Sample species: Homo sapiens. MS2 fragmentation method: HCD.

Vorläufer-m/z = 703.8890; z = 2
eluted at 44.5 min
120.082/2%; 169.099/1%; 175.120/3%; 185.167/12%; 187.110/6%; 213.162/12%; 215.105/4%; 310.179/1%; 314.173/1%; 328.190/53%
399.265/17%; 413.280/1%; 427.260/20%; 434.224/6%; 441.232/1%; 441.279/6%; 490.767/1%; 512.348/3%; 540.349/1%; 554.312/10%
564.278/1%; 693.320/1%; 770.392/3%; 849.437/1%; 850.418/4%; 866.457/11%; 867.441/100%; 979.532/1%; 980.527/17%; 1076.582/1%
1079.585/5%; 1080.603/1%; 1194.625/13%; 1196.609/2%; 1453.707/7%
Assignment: VLDVIPTDIHQ(+0.98)R
Chance of being right: 0.99
Other possibilities: none
Modified residues: deamidation on Q11
Calculated mass: 1405.7565 Da
Precursor mass error: +4.9 ppm
Matched intensity: 89%
Observed mass: 1405.763 Da
Order taken from the database: V1-L2, T7-D8, I9-Q11
Annotated peaks: 175.12 (y1), 554.31 (y4), 770.39 (y6), 867.44 (y7), 434.22 (y7 2+), 980.53 (y8), 490.77 (y8 2+), 1194.63 (y10), 213.16 (b2), 328.19 (b3), 427.26 (b4), 540.35 (b5), 849.44 (y7-H2O), 850.42 (y7-NH3), 310.18 (b3-H2O), 185.17 (a2), 399.27 (a4), 512.35 (a5), 187.11 (int(DV-CO)), 215.11 (int(DV)), 441.28 (int(LDVI))